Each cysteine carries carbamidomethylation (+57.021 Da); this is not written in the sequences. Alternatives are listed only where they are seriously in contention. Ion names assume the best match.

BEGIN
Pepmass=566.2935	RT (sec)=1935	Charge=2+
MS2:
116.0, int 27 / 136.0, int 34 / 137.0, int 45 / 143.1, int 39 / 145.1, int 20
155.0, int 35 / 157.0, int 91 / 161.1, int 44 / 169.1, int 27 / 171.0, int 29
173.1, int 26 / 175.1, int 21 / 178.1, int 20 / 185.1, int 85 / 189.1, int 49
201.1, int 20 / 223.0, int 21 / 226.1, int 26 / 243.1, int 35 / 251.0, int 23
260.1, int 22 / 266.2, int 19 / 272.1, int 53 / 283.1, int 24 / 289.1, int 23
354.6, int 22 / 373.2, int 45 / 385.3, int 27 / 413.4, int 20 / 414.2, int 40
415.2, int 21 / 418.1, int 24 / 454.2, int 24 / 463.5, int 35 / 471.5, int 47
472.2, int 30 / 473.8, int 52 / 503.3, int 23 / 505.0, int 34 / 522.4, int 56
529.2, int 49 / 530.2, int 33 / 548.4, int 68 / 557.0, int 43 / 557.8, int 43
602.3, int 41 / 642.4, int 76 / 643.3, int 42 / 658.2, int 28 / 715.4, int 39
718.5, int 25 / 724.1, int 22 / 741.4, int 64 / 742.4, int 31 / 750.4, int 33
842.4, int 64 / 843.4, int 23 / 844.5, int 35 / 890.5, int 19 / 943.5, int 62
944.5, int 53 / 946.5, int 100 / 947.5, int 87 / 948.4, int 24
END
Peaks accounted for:
  137.0 y1-H2O
  155.0 y1
  161.1 a2
  171.0 b2-H2O
  189.1 b2
  266.2 y2-NH3
  272.1 b3-H2O
  283.1 y2
  373.2 b4-H2O
  414.2 y3
  472.2 b5-H2O or y8 2+
  529.2 y4
  557.0 p-H2O 2+
  642.4 y5
  643.3 y5 isotope
  718.5 b7
  741.4 y6
  742.4 y6 isotope
  842.4 y7
  843.4 y7 isotope
  943.5 y8
Best match: STTTVLDMQK[+8.0142], probability 0.99
Modified residues: a heavy SILAC label on K10
Formula: C40[13C]6H82N10[15N]2O18S
Explained intensity: 36%
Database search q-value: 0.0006
Precursor neutral mass: 1130.572 Da
Residues the ladder does not order: S1-T2

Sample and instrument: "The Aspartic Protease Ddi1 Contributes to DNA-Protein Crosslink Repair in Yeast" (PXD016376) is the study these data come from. The sample was obtained from Saccharomyces cerevisiae. The study asks whether the conserved aspartic protease Ddi1 helps repair DNA-protein crosslinks in budding yeast. Chromatin from yeast lacking WSS1 and DDI1, complemented with either wild-type DDI1 or the protease-dead ddi1-D220A and treated with hydroxyurea, was compared by SILAC proteomics. Recorded for this sample: material: chromatin fraction. The protease here was trypsin. Spectra were recorded on Orbitrap Fusion using HCD fragmentation. The fragment scans are low resolution (about ±0.5 m/z).